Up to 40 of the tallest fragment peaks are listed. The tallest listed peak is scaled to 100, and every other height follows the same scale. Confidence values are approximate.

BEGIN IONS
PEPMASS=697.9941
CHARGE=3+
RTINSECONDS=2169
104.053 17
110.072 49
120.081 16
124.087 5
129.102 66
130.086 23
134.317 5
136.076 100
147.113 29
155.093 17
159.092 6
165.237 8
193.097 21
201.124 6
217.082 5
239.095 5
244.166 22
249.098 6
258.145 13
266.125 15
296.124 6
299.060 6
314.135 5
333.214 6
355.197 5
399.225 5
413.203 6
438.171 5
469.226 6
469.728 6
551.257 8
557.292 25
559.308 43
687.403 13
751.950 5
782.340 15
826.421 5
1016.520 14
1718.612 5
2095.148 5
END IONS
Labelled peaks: [(147.113, "y1 +K"), (333.214, "y3 +SV"), (559.308, "y5 +PE"), (687.403, "y6 +K"), (1016.520, "y9 +DDV"), (266.125, "b2 +HQ"), (438.171, "b4 +GD"), (551.257, "b5 +L"), (782.340, "b8 +SSG"), (129.102, "y1-H2O"), (130.086, "y1-NH3"), (249.098, "b2-NH3"), (201.124, "LS internal"), (217.082, "ES internal"), (296.124, "PES-H2O internal"), (314.135, "PES internal"), (355.197, "KPE internal"), (413.203, "PESV internal"), (104.053, "imm. M"), (110.072, "imm. H"), (136.076, "imm. Y")]
Top candidate: HQGDLSSGYMDDVKPESVK
Reliability: almost certain
PTMs: none
Calculated monoisotopic mass: 2090.9579 Da
Matched intensity: 71%
Cleavages seen: 9 of 18
Protein's organism: Mus musculus
Observed mass: 2090.960 Da
Order not fixed by the main ion series: H1-Q2, G3-D4, S6-G8, Y9-M10, D11-V13, P15-E16, S17-V18

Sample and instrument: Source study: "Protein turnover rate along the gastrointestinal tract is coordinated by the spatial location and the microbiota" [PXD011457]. The specimen is from Mus musculus. Enzyme: trypsin. For these spectra the fragmentation method was HCD.